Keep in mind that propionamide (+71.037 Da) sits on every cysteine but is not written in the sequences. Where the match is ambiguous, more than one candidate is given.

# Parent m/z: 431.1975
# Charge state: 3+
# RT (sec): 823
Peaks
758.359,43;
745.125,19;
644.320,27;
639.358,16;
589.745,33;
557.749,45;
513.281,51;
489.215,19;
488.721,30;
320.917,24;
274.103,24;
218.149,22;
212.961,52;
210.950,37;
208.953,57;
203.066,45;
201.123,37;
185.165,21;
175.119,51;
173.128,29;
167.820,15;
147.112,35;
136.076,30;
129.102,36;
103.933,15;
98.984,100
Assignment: ISDAM(+15.99)NMGHTAK (firm)
Mods: oxidation on M5
Elemental formula: C51H86N16O19S2
Mass error: +0.8 ppm
Share of listed intensity explained: 45%
Backbone bonds with an ion: 8 of 11
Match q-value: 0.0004
Species: Bos taurus
Measured neutral mass: 1290.571 Da
Order taken from the database: A4-M5, G8-T10
Peak identities: 129.102 [y1-18] | 147.112 [y1] | 173.128 [a2] | 201.123 [b2] | 218.149 [y2] | 274.103 [int. SDA] | 488.721 [y9(2+)] | 513.281 [y5] | 557.749 [y11-64(2+)] | 589.745 [y11(2+)] | 644.320 [y6] | 758.359 [y7]

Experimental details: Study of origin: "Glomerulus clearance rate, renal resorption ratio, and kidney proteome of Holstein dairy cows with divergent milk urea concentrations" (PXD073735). Source species: Bos taurus. Experimental condition: strain: German Holstein; material: kidney cortex and medulla; medium: total mixed ration, 15% crude protein. Digestion enzyme: trypsin. Acquisition was done on Q Exactive HF.